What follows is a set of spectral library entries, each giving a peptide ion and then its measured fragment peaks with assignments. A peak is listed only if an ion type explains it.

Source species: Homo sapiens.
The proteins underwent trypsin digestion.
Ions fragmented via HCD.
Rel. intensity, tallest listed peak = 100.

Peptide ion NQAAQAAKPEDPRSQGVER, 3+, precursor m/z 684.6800
175.118 5 "y1"; 226.081 3 "b2-NH3"; 243.108 8 "b2"; 271.139 2 "int. QAA"; 297.118 2 "b3-NH3"
314.145 5 "b3"; 385.181 3 "b4"; 456.239 3 "y8-NH3++"; 464.750 100 "y8++"; 470.223 1 "int. KPED"
567.251 1 "b6-NH3"; 584.278 2 "b6"; 635.310 5 "y11++"; 638.288 1 "b7-NH3"; 655.312 2 "b7"
675.338 2 "y6"; 699.357 1 "y12++"; 734.876 5 "y13++"; 770.394 6 "y14++"; 825.910 1 "y15-NH3++"
834.424 4 "y15++"; 869.942 6 "y16++"; 905.460 8 "y17++"; 911.465 1 "y8-NH3"; 928.492 9 "y8"
1107.504 1 "b11-NH3"; 1124.528 11 "b11"
Reliability: 90%

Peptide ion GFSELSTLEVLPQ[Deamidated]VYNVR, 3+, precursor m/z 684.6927
175.119 10 "y1"; 177.102 10 "a2"; 199.107 6 "int. PQ[Deamidated]-CO"; 217.082 5 "int. SE"; 227.103 8 "int. PQ[Deamidated]"
438.732 36 "y7++"; 534.252 6 "b5"; 551.289 10 "y4"; 650.360 18 "y5"; 779.403 21 "y6"
817.409 9 "b8-H2O"; 859.434 6 "y7-NH3"; 876.455 100 "y7"; 946.449 7 "b9-H2O"; 964.458 6 "b9"
989.534 12 "y8"; 1217.647 6 "y10"
Reliability: 99%

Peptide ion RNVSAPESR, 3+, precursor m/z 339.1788
112.087 11 "immonium R-NH3"; 157.108 9 "y1-H2O"; 158.092 13 "y1-NH3"; 169.096 7 "int. AP"; 175.118 34 "y1"
199.107 15 "int. PE-CO"; 209.091 7 "int. PE-H2O"; 220.123 35 "b4-H2O++"; 227.101 15 "int. PE"; 244.626 55 "y4++"
254.124 10 "b2-NH3"; 262.150 76 "y2"; 271.150 66 "b2"; 342.223 31 "a3"; 370.218 36 "b3"
373.181 15 "y3-H2O"; 391.192 61 "y3"; 429.255 13 "a4"; 439.239 62 "b4-H2O"; 457.250 44 "b4"
471.217 12 "y4-NH3"; 488.244 100 "y4"; 500.292 55 "a5"; 528.286 22 "b5"; 559.280 15 "y5"
Reliability: 99%

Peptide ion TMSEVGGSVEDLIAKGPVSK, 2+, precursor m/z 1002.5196
157.097 44 "int. VG"; 205.100 67 "a2"; 217.081 73 "int. SE"; 233.095 71 "b2"; 234.144 54 "y2"
302.115 20 "b3-H2O"; 316.149 47 "int. SEV"; 430.263 36 "y4"; 431.158 50 "b4-H2O"; 449.168 45 "b4"
487.286 100 "y5"; 615.379 45 "y6"; 668.405 13 "y7-H2O"; 686.418 77 "y7"; 799.500 21 "y8"
886.471 17 "y18++"; 912.582 17 "y9"; 1156.645 20 "y11"; 1342.742 15 "y13"; 1456.782 82 "y15"
1457.796 92 "y15 isotope"; 1555.858 44 "y16"
Reliability: 99%

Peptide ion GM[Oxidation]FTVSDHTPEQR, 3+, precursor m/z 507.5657
141.066 29 "b2-CH4SO"; 173.128 22 "int. TV-CO"; 175.119 30 "y1"; 201.123 9 "int. TV"; 205.064 47 "b2"
221.129 12 "int. FT-CO"; 231.113 18 "int. FT-H2O"; 249.123 17 "int. FT"; 253.093 15 "int. DH"; 303.177 48 "y2"
375.186 18 "y6-H2O++"; 384.195 11 "y6++"; 476.216 16 "y8-H2O++"; 485.224 27 "y8++"; 512.245 10 "y4-NH3"
525.752 13 "y9-H2O++"; 529.273 100 "y4"; 534.757 25 "y9++"; 576.274 13 "y10-H2O++"; 585.279 36 "y10++"
630.319 38 "y5"; 649.808 23 "y11-H2O++"; 658.814 57 "y11++"; 767.380 25 "y6"; 882.414 9 "y7"
969.441 29 "y8"
Reliability: 99%

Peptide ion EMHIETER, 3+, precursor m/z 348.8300
102.055 39 "a1"; 110.071 54 "immonium H"; 112.087 4 "immonium R-NH3"; 158.092 9 "y1-NH3"; 175.119 57 "y1"
223.155 11 "int. HI-CO"; 251.149 4 "int. HI"; 269.106 8 "int. MH"; 286.150 31 "y2-H2O"; 287.131 4 "y2-NH3"
304.161 53 "y2"; 380.138 100 "b3-H2O"; 383.694 7 "y6-H2O++"; 392.700 23 "y6++"; 405.209 50 "y3"
493.219 20 "b4-H2O"; 516.240 35 "y4-H2O"; 534.251 6 "y4"; 622.263 8 "b5-H2O"; 647.332 15 "y5"
Reliability: 99%